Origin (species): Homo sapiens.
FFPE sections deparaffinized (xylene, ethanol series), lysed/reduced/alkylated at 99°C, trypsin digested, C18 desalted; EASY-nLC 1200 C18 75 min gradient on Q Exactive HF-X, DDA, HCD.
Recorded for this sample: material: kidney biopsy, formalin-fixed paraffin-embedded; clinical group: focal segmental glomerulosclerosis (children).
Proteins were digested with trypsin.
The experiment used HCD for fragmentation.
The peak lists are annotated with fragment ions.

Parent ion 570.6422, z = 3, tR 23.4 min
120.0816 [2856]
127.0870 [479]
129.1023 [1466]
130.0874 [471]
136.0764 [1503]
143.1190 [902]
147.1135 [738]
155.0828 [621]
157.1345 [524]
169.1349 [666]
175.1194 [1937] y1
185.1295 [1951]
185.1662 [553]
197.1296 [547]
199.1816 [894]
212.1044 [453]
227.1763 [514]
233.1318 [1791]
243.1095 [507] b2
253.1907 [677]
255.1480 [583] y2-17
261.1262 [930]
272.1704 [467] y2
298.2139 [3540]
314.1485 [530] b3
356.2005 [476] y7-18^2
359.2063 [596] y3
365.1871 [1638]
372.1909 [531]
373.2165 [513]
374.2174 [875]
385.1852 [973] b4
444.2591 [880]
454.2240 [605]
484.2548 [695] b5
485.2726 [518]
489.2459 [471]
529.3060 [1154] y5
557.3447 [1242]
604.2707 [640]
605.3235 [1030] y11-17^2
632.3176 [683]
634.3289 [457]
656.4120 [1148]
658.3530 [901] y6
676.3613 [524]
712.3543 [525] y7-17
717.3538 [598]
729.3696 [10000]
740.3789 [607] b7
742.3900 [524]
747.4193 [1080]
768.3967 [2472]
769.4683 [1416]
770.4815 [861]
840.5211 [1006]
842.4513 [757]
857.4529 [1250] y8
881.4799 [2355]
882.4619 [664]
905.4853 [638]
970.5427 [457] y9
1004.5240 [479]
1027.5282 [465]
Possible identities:
* (cam)-GQAAVQQLQAEGLSPR	favoured, 70%
* other	outside chance, 30%
Neutral mass: 1708.905 Da